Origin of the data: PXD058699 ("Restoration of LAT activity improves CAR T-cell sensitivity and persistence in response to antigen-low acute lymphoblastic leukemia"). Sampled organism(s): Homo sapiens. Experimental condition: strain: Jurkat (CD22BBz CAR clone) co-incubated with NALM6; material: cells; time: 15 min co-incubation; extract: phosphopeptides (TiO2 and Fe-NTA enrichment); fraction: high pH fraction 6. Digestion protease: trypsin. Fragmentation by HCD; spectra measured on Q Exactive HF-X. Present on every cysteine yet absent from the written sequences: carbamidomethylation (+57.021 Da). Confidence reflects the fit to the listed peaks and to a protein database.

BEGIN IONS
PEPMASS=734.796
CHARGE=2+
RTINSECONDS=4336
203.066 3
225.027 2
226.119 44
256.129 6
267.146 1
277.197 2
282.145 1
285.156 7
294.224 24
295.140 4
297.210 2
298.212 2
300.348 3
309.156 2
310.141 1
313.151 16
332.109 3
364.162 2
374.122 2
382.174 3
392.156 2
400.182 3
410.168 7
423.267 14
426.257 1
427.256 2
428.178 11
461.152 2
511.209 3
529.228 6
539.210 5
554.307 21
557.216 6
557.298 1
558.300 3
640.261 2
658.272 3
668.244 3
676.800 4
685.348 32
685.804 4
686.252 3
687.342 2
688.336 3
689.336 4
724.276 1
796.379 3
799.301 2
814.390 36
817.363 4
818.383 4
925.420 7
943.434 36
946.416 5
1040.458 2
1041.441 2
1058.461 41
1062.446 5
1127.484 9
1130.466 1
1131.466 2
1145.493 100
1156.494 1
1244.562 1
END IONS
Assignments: y2 +LR(+6) (294.224), y3 +E (423.267), y4 +M (554.307), y5 +M (685.348), y6 +E (814.390), y7 +E (943.434), y8 +D (1058.461), y9 +S (1145.493), y10 +V (1244.562), b2 +GS(ph) (225.027), y2-NH3 (277.197), y6-H2O (796.379), y7-H2O (925.420), y8-H2O (1040.458), y8-NH3 (1041.441), y9-H2O (1127.484), b3-H3PO4 (226.119), b4-H3PO4 (313.151), b5-H3PO4 (428.178), b6-H3PO4 (557.216), parent-H3PO4++ (685.804), internal SD (203.066), internal SDE (332.109), internal DEE (374.122), internal SDEE (461.152)
Ranked matches:
  GS(ph)VSDEEMMELR(+6) 99%
Elemental formula: C48[13C]6H92N15O26PS2; Matched intensity: 78%; Backbone bonds with an ion: 9 of 11; Organism: Homo sapiens; Neutral mass: 1467.577 Da; Residues whose order the peaks leave open: G1-S2, L11-R12